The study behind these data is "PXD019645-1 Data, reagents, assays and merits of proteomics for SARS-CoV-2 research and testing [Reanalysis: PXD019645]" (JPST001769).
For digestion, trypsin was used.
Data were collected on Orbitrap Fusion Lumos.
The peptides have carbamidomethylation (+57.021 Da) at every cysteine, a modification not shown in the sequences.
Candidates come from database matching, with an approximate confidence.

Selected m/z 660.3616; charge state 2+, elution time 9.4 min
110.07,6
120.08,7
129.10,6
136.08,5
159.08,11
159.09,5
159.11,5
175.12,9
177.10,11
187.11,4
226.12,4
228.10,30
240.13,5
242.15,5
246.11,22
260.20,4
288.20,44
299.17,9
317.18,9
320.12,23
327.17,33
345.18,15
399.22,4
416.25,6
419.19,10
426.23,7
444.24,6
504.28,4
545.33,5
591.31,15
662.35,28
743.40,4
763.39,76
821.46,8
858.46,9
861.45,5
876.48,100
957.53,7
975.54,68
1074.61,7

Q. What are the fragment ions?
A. 876.48 = y8, 763.39 = y7, 975.54 = y9, 288.20 = y2, 327.17 = b4-H2O, 228.10 = b3-H2O, 662.35 = y6, 246.11 = b3, 345.18 = b4, 591.31 = y5, 159.08 = b2, 317.18 = a4, 858.46 = y8-H2O, 175.12 = y1, 426.23 = b5-H2O, 1074.61 = y10, 957.53 = y9-H2O, 444.24 = b5, 416.25 = a5, 159.11 = internal-SV-CO, 504.28 = y4, 187.11 = internal-SV

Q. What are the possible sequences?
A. TGSVVLTASTDLR (prob. 0.99)

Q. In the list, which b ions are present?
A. b2, b3, b4 and b5.

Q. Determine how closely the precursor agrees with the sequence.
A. The error is -0.5 ppm relative to the theoretical m/z of 660.3619.

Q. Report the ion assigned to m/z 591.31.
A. Identity of m/z 591.31: y5 - the last 5 residues (STDLR), charge 1+.